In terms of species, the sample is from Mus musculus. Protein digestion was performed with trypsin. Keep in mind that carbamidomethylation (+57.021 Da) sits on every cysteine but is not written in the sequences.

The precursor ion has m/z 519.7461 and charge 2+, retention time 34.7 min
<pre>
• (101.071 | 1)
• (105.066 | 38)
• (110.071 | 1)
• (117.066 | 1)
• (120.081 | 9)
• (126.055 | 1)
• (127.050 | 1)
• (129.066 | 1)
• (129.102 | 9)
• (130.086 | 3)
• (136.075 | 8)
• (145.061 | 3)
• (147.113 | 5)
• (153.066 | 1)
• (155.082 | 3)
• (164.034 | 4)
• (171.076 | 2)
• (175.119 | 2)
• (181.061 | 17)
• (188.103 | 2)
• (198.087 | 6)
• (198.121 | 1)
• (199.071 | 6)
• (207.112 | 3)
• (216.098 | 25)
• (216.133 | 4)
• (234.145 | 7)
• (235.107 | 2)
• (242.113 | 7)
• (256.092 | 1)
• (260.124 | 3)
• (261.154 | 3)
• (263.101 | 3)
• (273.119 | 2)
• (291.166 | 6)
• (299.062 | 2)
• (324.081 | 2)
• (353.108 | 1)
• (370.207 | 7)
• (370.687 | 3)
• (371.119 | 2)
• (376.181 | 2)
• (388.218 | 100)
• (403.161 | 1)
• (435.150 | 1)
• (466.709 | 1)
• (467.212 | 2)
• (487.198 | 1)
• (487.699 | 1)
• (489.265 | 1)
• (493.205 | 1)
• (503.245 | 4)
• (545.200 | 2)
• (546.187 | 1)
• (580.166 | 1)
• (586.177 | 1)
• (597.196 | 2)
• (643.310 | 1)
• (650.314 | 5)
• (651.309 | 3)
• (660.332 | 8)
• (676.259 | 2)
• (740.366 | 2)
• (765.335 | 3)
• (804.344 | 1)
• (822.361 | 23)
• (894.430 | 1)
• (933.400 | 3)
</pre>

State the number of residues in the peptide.
10 amino acid residues.

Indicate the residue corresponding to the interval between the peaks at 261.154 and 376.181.
Between the peaks lies a gap of 115.027, matching aspartate (D), for which the residue mass is 115.027.

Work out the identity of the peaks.
216.098 -> b3, 129.102 -> y1-H2O, 660.332 -> y6, 136.075 -> imm(Y), 198.087 -> b3-H2O, 147.113 -> y1, 130.086 -> y1-NH3, 261.154 -> y2, 145.061 -> b2, 188.103 -> a3, 376.181 -> y3, 643.310 -> y6-NH3, 489.265 -> y4, 117.066 -> a2, 127.050 -> b2-H2O, 894.430 -> y8

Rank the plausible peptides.
GSAYGNIDNK [very strong, 99%]
Apparently also in the isolation window: SQGDFDPGSK, 2+, precursor 519.23. Ions: 234.145 -> y2, 273.119 -> b3, 291.166 -> y3, 388.218 -> y4, 503.245 -> y5, 650.314 -> y6, 822.361 -> y8